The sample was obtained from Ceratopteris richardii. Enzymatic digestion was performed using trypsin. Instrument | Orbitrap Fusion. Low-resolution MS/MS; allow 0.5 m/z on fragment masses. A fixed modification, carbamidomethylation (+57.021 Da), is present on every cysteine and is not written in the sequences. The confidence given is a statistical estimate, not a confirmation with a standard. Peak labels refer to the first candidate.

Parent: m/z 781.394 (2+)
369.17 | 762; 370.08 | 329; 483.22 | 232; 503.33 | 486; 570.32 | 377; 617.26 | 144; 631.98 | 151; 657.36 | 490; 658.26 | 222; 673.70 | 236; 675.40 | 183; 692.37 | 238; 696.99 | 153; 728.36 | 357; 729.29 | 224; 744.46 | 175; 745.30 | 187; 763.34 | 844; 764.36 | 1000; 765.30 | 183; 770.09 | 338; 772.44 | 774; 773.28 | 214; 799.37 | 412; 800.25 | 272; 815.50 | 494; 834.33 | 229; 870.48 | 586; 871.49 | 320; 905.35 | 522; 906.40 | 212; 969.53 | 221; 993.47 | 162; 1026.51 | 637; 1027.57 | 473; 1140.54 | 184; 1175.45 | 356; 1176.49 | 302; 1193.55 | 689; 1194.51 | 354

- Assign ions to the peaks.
  y3+ +PPR = 369.17 | y4+ +N = 483.22 | y5+ +S = 570.32 | y6+ +S = 657.36 | y7+ +A = 728.36 | y8+ +A = 799.37 | y9+ +A = 870.48 | y10+ +V = 969.53 | y11+ +G = 1026.51 | b7+ = 692.37 | b8+ +A = 763.34 | b9+ +A = 834.33 | b10+ +A = 905.35 | b13+ +SSN = 1193.55 | b8-H2O+ = 745.30 | prec-H2O++ = 772.44 | y6+ M+1 = 658.26 | y8+ M+1 = 800.25 | y9+ M+1 = 871.49 | b10+ M+1 = 906.40 | y11+ M+1 = 1027.57 | b13+ M+1 = 1194.51

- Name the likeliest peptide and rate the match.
  * MGAYLGVAAASSNPPR (0.99)

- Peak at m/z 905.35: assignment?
  m/z: 905.35 | Ion: b10+ | Description: the first 10 residues (MGAYLGVAAA), charge 1+

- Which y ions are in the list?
  y3, y4, y5, y6, y7, y8, y9, y10 and y11.